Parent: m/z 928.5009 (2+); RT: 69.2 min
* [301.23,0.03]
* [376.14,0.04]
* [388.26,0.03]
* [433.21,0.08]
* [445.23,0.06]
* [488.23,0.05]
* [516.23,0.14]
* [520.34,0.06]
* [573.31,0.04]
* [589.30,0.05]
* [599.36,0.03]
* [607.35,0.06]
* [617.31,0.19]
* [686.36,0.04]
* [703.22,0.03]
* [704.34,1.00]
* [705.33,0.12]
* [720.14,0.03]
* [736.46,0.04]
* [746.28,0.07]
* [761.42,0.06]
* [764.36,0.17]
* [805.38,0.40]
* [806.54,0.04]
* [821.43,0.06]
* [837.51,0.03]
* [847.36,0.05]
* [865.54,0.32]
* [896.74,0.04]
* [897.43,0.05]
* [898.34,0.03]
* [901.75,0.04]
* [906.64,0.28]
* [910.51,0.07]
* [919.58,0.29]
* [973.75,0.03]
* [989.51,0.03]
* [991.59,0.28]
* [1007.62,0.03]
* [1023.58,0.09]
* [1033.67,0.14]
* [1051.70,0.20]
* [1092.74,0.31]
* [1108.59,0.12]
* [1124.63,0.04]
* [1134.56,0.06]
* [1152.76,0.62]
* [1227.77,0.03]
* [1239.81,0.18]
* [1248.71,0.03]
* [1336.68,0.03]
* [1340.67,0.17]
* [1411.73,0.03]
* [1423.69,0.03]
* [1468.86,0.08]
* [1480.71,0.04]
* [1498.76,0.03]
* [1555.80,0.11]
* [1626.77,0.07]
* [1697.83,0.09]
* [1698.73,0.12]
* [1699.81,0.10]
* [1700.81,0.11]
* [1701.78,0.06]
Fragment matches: 376.14 -> y1+ +K[+229.1629], 433.21 -> y2+ +G, 520.34 -> y3+ +S, 607.35 -> y4+ +S, 704.34 -> y5+ +P, 805.38 -> y6+ +T, 991.59 -> y7+ +W, 1092.74 -> y8+ +T, 1239.81 -> y9+ +F, 1340.67 -> y10+ +T, 1411.73 -> y11+ +A, 1468.86 -> y12+ +G, 1555.80 -> y13+ +S, 301.23 -> b1+ +[+229.1629]-A, 388.26 -> b2+ +S, 445.23 -> b3+ +G, 516.23 -> b4+ +A, 617.31 -> b5+ +T, 764.36 -> b6+ +F, 865.54 -> b7+ +T, 1051.70 -> b8+ +W, 1152.76 -> b9+ +T, 1336.68 -> b11+ +PS, 1423.69 -> b12+ +S, 1480.71 -> b13+ +G, 686.36 -> y5-H2O+, 599.36 -> b5-H2O+, 746.28 -> b6-H2O+, 847.36 -> b7-H2O+, 1033.67 -> b8-H2O+, 1134.56 -> b9-H2O+, 488.23 -> a4+, 736.46 -> a6+, 837.51 -> a7+, 1023.58 -> a8+, 1124.63 -> a9+, 919.58 -> p-H2O++, 705.33 -> y5+ M+1, 806.54 -> y6+ M+1
Putative peptide: [+229.1629]-ASGATFTWTPSSGK[+229.1629] (confidence 0.99)
PTMs: a TMT 6/10/11-plex tag on the N-terminus and a TMT 6/10/11-plex tag on K14 | Chemical formula: C78[13C]8H132N18[15N]2O25 | Calculated mass: 1854.9882 Da | Mass error: -0.5 ppm | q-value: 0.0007 | Observed mass: 1854.987 Da | Peptide ends: one end was not made by the enzyme | Stretches of unproven order: none

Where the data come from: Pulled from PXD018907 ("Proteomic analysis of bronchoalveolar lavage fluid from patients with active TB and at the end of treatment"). Sample from Homo sapiens. Recorded for this sample: material: bronchoalveolar lavage fluid supernatant; mixed groups: active TB pretreatment and end of treatment in one TMT set; extract: albumin and IgG depleted, C18 StageTip fractionated peptides; fraction: fraction 7. Protease: trypsin. Fragmentation: CID; instrument: Orbitrap Fusion Lumos. Low-resolution MS/MS; allow 0.5 m/z on fragment masses.